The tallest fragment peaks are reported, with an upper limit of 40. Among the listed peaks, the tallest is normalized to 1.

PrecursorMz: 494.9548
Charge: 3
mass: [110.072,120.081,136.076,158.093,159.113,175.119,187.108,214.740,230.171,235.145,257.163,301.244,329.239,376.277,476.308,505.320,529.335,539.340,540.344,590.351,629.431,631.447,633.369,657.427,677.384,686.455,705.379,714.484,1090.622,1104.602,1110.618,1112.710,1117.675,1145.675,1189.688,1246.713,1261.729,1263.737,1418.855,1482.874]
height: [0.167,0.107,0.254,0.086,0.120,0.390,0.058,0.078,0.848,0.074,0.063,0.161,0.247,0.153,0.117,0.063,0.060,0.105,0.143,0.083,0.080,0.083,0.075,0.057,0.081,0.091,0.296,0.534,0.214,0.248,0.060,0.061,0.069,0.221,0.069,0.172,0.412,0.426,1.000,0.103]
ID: [TMT6plex]-VFNDM[Oxidation]K[TMT6plex]VR, very strong
PTMs: a TMT 6/10/11-plex tag on the N-terminus, oxidation on M5 and a TMT 6/10/11-plex tag on K6
Theoretical neutral mass: 1481.8430 Da
Matched intensity: 46%
What each peak is: {"120.08": "imm F", "158.09": "y1-NH3", "175.12": "y1", "230.17": "whole tag", "257.16": "y2-NH3", "301.24": "a1", "329.24": "b1", "476.31": "b2", "590.35": "b3", "631.45": "y3", "677.38": "a4", "705.38": "b4", "714.48": "y4-CH4SO", "1090.62": "y7-CH4SO", "1145.68": "b6-CH4SO"}

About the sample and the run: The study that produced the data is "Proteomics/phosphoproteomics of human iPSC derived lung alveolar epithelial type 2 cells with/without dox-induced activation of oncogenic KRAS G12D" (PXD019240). Sample from Homo sapiens. Sample conditions: strain: iPSC line with NKX2-1 GFP and SFTPC tdTomato reporters; material: iPSC-derived alveolar epithelial type 2 cells; genotype: doxycycline-inducible KRAS G12D in AAVS1; extract: whole proteome; tmt mix: doxycycline vs vehicle. The protein sample was treated with trypsin for digestion. Run on Q Exactive HF-X. These are deconvoluted peaks, so an ion of higher charge, the precursor included, can appear at its 1+ m/z.